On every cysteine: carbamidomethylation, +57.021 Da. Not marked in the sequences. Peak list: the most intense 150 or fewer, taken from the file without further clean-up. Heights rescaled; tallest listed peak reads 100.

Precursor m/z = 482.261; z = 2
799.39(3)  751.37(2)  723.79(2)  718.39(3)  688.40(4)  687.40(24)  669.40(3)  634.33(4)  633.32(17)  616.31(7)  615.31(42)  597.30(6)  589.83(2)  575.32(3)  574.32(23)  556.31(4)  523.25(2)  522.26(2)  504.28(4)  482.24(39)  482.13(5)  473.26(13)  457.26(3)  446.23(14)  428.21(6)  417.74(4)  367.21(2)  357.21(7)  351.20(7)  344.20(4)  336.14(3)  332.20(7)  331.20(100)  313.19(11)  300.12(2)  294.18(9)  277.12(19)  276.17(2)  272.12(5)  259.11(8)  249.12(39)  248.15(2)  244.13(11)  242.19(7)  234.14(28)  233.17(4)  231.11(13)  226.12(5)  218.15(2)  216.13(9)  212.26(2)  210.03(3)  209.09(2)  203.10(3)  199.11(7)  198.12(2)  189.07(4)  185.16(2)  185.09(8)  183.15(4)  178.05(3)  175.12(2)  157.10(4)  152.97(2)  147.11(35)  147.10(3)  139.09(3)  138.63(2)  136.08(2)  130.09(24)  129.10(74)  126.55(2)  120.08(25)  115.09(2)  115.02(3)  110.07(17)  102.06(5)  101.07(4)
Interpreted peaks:
| m/z | ion |
|---|---|
| 102.06 | a1+ |
| 120.08 | imm F |
| 129.10 | y1-H2O+ |
| 130.09 | y1-NH3+ |
| 147.11 | y1+ |
| 157.10 | internal PS-CO |
| 185.09 | internal PS |
| 216.13 | y2-H2O+ |
| 234.14 | y2+ |
| 242.19 | internal IK |
| 244.13 | internal KD |
| 249.12 | a2+ |
| 259.11 | b2-H2O+ |
| 277.12 | b2+ |
| 300.12 | internal DPS |
| 313.19 | y3-H2O+ |
| 331.20 | y3+ |
| 332.20 | y3+ 13C |
| 357.21 | internal IKD |
| 417.74 | y7++ |
| 428.21 | y4-H2O+ |
| 446.23 | y4+ |
| 473.26 | parent-H2O++ |
| 504.28 | internal FIKD |
| 556.31 | y5-H2O+ |
| 574.32 | y5+ |
| 575.32 | y5+ 13C |
| 615.31 | b5-H2O+ |
| 633.32 | b5+ |
| 634.33 | b5+ 13C |
| 669.40 | y6-H2O+ |
| 687.40 | y6+ |
| 688.40 | y6+ 13C |
| 799.39 | b7-H2O+ |
Matches:
* EFIKDPSK (99%)
Monoisotopic mass: 962.5073 Da | Share of listed intensity explained: 74% | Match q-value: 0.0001 | Residues the ladder does not order: none

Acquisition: Protease for the digest: trypsin. Peptides were fragmented with HCD and the spectra were recorded on Q Exactive.